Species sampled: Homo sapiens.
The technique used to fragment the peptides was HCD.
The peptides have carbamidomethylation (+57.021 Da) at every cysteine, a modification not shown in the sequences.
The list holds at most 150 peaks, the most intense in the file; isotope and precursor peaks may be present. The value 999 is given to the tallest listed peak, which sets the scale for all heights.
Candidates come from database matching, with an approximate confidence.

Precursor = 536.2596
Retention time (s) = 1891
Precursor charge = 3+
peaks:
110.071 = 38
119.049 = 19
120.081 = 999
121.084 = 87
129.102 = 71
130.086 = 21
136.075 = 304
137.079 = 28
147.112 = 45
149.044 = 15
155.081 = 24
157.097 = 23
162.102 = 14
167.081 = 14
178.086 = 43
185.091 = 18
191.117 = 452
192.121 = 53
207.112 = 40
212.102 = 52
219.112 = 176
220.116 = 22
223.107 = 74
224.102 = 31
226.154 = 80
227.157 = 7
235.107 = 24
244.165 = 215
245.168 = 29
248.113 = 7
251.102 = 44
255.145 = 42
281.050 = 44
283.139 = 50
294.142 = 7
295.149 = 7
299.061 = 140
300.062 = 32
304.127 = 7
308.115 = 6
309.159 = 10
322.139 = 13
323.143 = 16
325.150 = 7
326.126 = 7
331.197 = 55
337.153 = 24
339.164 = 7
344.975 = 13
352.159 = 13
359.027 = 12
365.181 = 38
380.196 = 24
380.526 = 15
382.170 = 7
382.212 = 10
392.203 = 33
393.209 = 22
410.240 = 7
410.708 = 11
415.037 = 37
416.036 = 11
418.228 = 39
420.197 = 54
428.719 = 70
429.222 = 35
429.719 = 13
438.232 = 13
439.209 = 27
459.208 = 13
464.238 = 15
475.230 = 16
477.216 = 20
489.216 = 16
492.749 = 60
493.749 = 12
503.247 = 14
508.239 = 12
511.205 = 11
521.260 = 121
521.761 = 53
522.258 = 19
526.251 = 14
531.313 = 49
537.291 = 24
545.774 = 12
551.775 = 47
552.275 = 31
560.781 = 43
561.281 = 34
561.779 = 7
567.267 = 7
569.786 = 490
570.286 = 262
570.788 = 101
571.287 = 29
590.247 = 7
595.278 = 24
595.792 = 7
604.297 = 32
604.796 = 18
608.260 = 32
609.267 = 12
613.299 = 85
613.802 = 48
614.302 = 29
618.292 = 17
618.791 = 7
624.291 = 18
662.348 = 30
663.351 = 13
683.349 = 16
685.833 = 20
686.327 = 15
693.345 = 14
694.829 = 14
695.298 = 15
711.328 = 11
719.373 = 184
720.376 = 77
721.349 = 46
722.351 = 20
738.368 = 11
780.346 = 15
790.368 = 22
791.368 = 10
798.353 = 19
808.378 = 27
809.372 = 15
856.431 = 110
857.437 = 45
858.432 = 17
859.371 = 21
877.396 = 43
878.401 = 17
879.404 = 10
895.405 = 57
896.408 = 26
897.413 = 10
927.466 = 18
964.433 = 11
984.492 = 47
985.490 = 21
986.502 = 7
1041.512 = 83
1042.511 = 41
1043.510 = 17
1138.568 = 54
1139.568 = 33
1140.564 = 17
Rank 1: FAYSPGGAHGMLSSPK - 99%
Modified residues: none
Monoisotopic mass: 1605.7610 Da
Share of listed intensity explained: 80%
Cleavages seen: 14 of 15
Protein: AT-rich interactive domain-containing protein 3A (ARID3A, Q99856)
Location: 359-374
Observed mass: 1605.757 Da
Residues the ladder does not order: F1-A2
Peak annotations:
| m/z | ion |
|---|---|
| 110.071 | H immonium |
| 120.081 | F immonium |
| 121.084 | F immonium M+1 |
| 129.102 | y1-H2O |
| 130.086 | y1-NH3 |
| 136.075 | Y immonium |
| 137.079 | Y immonium M+1 |
| 147.112 | y1 |
| 155.081 | internal-PG |
| 157.097 | y3-H2O++ |
| 167.081 | internal-SP-H2O |
| 185.091 | internal-SP |
| 191.117 | a2 |
| 192.121 | a2 M+1 |
| 207.112 | internal-AY-CO |
| 212.102 | internal-PGG |
| 219.112 | b2 |
| 220.116 | b2 M+1 |
| 223.107 | internal-YS-CO |
| 226.154 | y2-H2O |
| 227.157 | y2-H2O M+1 |
| 235.107 | internal-AY |
| 244.165 | y2 |
| 245.168 | y2 M+1 |
| 251.102 | internal-YS |
| 283.139 | internal-PGGA |
| 304.127 | internal-AYS-H2O |
| 322.139 | internal-AYS |
| 323.143 | internal-GGAH |
| 326.126 | internal-HGM |
| 331.197 | y3 |
| 418.228 | y4 |
| 420.197 | internal-PGGAH |
| 428.719 | y8++ |
| 429.222 | y8++ M+1 |
| 429.719 | y8++ M+2 |
| 439.209 | internal-HGML |
| 464.238 | y9++ |
| 477.216 | internal-PGGAHG |
| 492.749 | y10++ |
| 521.260 | y11++ |
| 521.761 | y11++ M+1 |
| 522.258 | y11++ M+2 |
| 531.313 | y5 |
| 560.781 | y12-H2O++ |
| 561.281 | y12-H2O++ M+1 |
| 561.779 | y12-H2O++ M+2 |
| 569.786 | y12++ |
| 570.286 | y12++ M+1 |
| 570.788 | y12++ M+2 |
| 571.287 | y12++ M+3 |
| 595.278 | b12++ |
| 604.297 | y13-H2O++ |
| 604.796 | y13-H2O++ M+1 |
| 613.299 | y13++ |
| 613.802 | y13++ M+1 |
| 614.302 | y13++ M+2 |
| 662.348 | y6 |
| 663.351 | y6 M+1 |
| 685.833 | y14-H2O++ |
| 694.829 | y14++ |
| 719.373 | y7 |
| 720.376 | y7 M+1 |
| 721.349 | y15-H2O++ |
| 856.431 | y8 |
| 857.437 | y8 M+1 |
| 927.466 | y9 |
| 984.492 | y10 |
| 985.490 | y10 M+1 |
| 986.502 | y10 M+2 |
| 1041.512 | y11 |
| 1042.511 | y11 M+1 |
| 1043.510 | y11 M+2 |
| 1138.568 | y12 |
| 1139.568 | y12 M+1 |
| 1140.564 | y12 M+2 |